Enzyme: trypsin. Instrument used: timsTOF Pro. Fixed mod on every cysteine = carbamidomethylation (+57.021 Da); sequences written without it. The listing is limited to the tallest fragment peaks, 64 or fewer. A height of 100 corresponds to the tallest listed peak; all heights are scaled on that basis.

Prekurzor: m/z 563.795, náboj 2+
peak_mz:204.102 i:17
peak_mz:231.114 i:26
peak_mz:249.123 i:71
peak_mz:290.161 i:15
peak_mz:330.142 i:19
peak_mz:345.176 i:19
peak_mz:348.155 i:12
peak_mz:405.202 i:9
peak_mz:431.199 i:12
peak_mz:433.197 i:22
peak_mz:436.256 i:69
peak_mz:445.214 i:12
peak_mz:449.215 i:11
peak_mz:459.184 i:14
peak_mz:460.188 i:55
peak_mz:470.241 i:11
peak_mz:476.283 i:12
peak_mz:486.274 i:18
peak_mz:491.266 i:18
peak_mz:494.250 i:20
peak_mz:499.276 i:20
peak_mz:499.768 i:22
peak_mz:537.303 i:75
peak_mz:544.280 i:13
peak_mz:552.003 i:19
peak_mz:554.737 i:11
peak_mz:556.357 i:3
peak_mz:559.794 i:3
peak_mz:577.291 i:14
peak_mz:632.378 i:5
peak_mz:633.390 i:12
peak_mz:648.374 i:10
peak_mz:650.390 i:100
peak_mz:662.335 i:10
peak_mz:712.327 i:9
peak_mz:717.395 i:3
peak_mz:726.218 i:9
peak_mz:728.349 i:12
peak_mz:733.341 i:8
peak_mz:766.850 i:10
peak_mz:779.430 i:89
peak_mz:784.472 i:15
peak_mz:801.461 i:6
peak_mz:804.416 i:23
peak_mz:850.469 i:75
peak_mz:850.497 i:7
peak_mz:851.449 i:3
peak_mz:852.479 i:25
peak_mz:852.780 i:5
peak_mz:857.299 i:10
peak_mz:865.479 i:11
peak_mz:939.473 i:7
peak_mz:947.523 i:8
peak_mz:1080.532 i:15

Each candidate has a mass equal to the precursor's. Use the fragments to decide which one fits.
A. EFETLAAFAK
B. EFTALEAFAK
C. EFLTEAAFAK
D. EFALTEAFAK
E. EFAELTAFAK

E: EFAELTAFAK.

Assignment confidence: high
Explained peaks: a2+ = 249.123, b3-H2O+ = 330.142, b3+ = 348.155, y4+ = 436.256, b4-H2O+ = 459.184, y9++ = 499.276, y5+ = 537.303, y6-H2O+ = 632.378, y6+ = 650.390, y7+ = 779.430, y8+ = 850.469